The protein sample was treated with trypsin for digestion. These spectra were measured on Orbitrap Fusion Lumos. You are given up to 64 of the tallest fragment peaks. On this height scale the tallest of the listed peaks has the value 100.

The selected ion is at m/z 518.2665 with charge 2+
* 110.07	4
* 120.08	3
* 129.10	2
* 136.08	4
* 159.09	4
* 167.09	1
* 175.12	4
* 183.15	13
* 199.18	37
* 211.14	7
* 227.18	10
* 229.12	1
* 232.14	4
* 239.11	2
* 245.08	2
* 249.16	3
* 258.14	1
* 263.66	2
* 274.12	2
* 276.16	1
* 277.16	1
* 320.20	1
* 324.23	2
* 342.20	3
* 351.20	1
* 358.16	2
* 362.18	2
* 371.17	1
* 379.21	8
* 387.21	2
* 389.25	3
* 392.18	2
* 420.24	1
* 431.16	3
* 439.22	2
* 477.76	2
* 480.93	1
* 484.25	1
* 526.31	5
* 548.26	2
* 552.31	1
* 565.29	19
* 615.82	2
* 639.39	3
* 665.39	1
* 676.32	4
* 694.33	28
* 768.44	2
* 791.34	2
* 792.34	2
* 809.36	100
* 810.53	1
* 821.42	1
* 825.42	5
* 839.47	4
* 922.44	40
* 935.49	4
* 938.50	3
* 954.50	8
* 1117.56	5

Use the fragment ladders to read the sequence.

Converting the precursor at m/z 518.2665 (2+) to neutral mass gives 1034.518 Da.

y series (read from the C-terminus; start 19.018, water plus a proton):
y1 175.12: +156.10 = R
y2 232.14: +57.02 = G
y3 379.21: +147.07 = F
y4 565.29: +186.08 = W
y5 694.33: +129.04 = E
y6 809.36: +115.03 = D
y7 922.44: +113.08 = L/I
From the final y ion to the full peptide (MH+): 113.09 = L/I

b ladder, read from the N-terminal end, beginning with a proton (1.007):
b2 227.18: +226.17 = a mass that would fit L/I + L/I
b3 342.20: +115.02 = D

Answer: the peptide is ILDEWFGR, with calculated mass 1034.519 Da. The masses do not tell L from I, so that choice is not read from the ladders.

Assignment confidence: secure
Fragment assignments:
F immonium	120.08
W immonium	159.09
y1	175.12
a2	199.18
b2	227.18
int(LD)	229.12
y2	232.14
int(DE)	245.08
b3	342.20
int(LDE)	358.16
y3-NH3	362.18
y3	379.21
int(DEW)	431.16
y4-NH3	548.26
y4	565.29
y5-H2O	676.32
y5	694.33
y6	809.36
y7	922.44
Likely co-fragmented peptide: IPLLYDAEIHLTR/3 at m/z 518.63, with b2 211.14, y2 276.16, b3 324.23, y3 389.25, y4 526.31, y5 639.39, y6 768.44, y7 839.47, y8 954.50, y9 1117.56